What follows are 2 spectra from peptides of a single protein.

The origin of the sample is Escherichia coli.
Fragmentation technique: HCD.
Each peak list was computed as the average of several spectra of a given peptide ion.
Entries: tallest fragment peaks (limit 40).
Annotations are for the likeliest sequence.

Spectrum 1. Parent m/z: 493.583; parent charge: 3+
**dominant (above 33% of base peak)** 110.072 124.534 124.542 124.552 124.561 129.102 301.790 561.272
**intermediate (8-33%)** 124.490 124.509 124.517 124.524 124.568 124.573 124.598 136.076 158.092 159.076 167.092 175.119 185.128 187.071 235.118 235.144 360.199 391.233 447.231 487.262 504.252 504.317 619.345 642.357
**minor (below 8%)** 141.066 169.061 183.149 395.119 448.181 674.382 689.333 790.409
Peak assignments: 136.08 imm(Y), 158.09 y1-NH3, 175.12 y1, 360.20 y3, 391.23 b3, 447.23 y4, 504.25 y5, 504.32 b4, 561.27 y6, 619.35 b5, 689.33 y7, 790.41 b7
Assignment: KYVLDNGQGGSGQR
Chance of being right: 0.99

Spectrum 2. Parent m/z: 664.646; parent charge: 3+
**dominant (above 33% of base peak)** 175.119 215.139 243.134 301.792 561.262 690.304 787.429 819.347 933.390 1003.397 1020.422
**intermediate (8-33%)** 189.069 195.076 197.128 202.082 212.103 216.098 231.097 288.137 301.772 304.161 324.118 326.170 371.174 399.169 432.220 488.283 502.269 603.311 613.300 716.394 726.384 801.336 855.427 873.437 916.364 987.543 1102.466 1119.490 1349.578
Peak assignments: 175.12 y1, 189.07 internal-MG, 202.08 internal-SN, 215.14 a2, 231.10 internal-TE, 243.13 b2, 288.14 internal-MGV, 304.16 y2, 432.22 y3, 561.26 y4, 690.30 y5, 726.38 b7-H2O, 801.34 y6-H2O, 819.35 y6, 855.43 b8-H2O, 873.44 b8, 916.36 y7-NH3, 933.39 y7, 1003.40 y8-NH3, 1020.42 y8, 1102.47 y9-NH3, 1119.49 y9, 1349.58 y11
Assignment: LEMGVLTEVSNEEEQER
Chance of being right: 0.99

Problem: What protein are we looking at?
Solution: Tryptophan biosynthesis protein TrpCF (trpC, P00909).

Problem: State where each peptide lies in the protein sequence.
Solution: LEMGVLTEVSNEEEQER (157-173), KYVLDNGQGGSGQR (376-389).

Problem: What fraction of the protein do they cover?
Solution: They cover 31 of 453 residues (7%).